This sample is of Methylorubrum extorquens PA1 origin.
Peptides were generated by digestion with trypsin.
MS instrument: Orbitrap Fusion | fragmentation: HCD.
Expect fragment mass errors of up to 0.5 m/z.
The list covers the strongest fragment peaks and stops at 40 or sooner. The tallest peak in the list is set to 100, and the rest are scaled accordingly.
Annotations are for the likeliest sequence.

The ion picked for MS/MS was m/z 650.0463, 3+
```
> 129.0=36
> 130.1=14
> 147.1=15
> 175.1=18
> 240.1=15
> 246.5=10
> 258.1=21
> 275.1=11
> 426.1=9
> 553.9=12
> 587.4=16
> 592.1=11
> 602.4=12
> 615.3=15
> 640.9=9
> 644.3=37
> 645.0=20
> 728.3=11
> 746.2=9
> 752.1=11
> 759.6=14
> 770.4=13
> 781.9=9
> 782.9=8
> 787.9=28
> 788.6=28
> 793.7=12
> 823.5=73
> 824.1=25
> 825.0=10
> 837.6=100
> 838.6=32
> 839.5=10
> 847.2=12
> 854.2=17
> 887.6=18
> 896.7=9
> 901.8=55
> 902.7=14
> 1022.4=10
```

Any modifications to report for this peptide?
Negative.

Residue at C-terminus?
K = lysine.

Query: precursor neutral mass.
Using (m/z − 1.00728) × 3, the mass is 1947.117 Da.

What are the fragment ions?
mz,ion
129.0,a_1 or y_1-H2O
147.1,y_1
258.1,y_2-NH3
275.1,y_2
553.9,b_10 2+
602.4,b_11 2+
640.9,y_11 2+
644.3,p-H2O 3+
728.3,y_6-NH3
759.6,b_13 2+
787.9,b_14 2+
837.6,b_15 2+
847.2,y_15 2+
887.6,y_16-H2O 2+
896.7,y_16 2+
901.8,b_16 2+

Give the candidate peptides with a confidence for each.
- RVILVSNAPRPWQGVQK: near certain, 99%

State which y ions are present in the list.
y1, y2, y11, y15 and y16.

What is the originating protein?
TIGR01459 family HAD-type hydrolase (KEC54_08670, A0AAX3WJP2), residues 57 to 73; the same sequence is also encoded elsewhere (other genes: 2).